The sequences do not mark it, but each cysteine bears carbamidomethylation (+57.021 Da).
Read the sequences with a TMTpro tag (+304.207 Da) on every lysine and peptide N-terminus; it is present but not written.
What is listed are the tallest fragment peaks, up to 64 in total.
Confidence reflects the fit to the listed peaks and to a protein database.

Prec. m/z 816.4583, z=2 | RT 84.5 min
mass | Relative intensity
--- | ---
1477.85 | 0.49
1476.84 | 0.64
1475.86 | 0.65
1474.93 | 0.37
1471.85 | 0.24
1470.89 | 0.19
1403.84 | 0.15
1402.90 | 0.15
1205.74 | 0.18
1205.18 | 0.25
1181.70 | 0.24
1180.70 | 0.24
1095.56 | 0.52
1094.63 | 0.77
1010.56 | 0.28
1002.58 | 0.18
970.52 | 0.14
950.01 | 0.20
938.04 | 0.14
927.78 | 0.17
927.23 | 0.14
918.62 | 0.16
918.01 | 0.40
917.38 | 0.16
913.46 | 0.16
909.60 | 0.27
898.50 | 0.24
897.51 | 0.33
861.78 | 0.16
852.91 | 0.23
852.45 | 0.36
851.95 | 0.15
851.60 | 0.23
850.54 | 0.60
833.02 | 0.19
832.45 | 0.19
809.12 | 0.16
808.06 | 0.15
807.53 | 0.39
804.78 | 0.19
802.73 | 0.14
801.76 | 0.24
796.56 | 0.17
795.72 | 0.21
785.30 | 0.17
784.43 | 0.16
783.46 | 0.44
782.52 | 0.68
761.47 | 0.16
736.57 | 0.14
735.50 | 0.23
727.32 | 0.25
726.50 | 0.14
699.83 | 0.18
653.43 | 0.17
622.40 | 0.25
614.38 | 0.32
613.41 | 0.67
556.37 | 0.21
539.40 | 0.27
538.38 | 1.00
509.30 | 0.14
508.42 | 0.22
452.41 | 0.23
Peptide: FGLLDEDSK (confidence 0.99)
Modified residues: only the fixed ones
Error: -2.6 ppm
Explained intensity: 40%
Bonds covered: 7 of 8
Protein: Uncharacterized protein (LOC721200, A0A1D5Q2R8)
Protein positions: 283-291
Protein's organism: Macaca mulatta
Peak assignments: 538.38 [y2]; 653.43 [y3]; 782.52 [y4]; 897.51 [y5]; 1010.56 [y6]; 1180.70 [y8]; 452.41 [b1]; 509.30 [b2]; 622.40 [b3]; 735.50 [b4]; 850.54 [b5]; 1094.63 [b7]; 832.45 [b5-H2O]; 807.53 [p-H2O++]; 539.40 [y2 iso1]; 736.57 [b4 iso1]; 783.46 [y4 iso1]; 851.60 [b5 iso1]; 1095.56 [b7 iso1]

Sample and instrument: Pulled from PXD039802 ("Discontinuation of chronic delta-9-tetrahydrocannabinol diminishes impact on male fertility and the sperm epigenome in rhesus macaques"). Species sampled: Macaca mulatta. Conditions of this sample: run type: fraction series; material: seminal fluid; mixed conditions: pre-THC, moderate THC, heavy THC and post-discontinuation samples plus pooled reference. The proteins were cleaved with trypsin. Measured on Orbitrap Fusion. The fragment scans are low resolution (about ±0.5 m/z).